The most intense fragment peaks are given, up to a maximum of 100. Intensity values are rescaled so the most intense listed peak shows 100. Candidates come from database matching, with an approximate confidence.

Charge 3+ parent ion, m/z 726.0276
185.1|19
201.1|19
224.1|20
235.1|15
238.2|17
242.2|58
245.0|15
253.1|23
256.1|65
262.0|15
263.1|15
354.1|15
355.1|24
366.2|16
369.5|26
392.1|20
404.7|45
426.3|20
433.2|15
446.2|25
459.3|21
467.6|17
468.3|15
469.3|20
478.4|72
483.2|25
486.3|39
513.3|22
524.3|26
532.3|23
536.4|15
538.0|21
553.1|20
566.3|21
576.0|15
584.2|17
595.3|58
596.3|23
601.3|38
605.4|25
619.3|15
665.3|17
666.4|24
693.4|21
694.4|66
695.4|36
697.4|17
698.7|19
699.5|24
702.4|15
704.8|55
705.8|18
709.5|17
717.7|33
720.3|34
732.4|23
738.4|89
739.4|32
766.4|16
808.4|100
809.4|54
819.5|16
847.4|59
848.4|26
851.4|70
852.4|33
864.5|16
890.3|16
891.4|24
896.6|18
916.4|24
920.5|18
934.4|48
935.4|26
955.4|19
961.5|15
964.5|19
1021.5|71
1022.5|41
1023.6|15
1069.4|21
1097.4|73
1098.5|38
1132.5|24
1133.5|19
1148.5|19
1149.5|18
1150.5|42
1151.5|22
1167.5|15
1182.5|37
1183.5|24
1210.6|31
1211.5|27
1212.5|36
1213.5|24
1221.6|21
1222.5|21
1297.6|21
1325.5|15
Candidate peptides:
1. ER[+10.0083]VEAVNM[+15.9949]AEGIIHDTETK[+8.0142], very strong
Elemental formula: C77[13C]12H148N20[15N]6O34S
Calculated monoisotopic mass: 2175.0597 Da
Cleavages seen: 15 of 18
Source protein: Stress-70 protein, mitochondrial (HSPA9, P38646)
Species: Homo sapiens
Peak labels:
256.1,y2
486.3,y4
601.3,y5
738.4,y6
851.4,y7
426.3,y7++
964.5,y8
1021.5,y9
1150.5,y10
576.0,y10++
1221.6,y11
891.4,y16++
524.3,b4
595.3,b5
694.4,b6
808.4,b7
404.7,b7++
955.4,b8
478.4,b8++
1212.5,b11
896.6,b16++
238.2,y2-H2O
666.4,a6
596.3,b5 isotope
695.4,b6 isotope
739.4,y6 isotope
809.4,b7 isotope
852.4,y7 isotope
1022.5,y9 isotope
1151.5,y10 isotope
1213.5,b11 isotope

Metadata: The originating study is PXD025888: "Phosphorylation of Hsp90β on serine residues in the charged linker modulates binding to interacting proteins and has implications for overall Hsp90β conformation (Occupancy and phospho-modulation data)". The sample is from Homo sapiens. Recorded on Orbitrap Fusion. The fragment scans are low resolution (about ±0.5 m/z).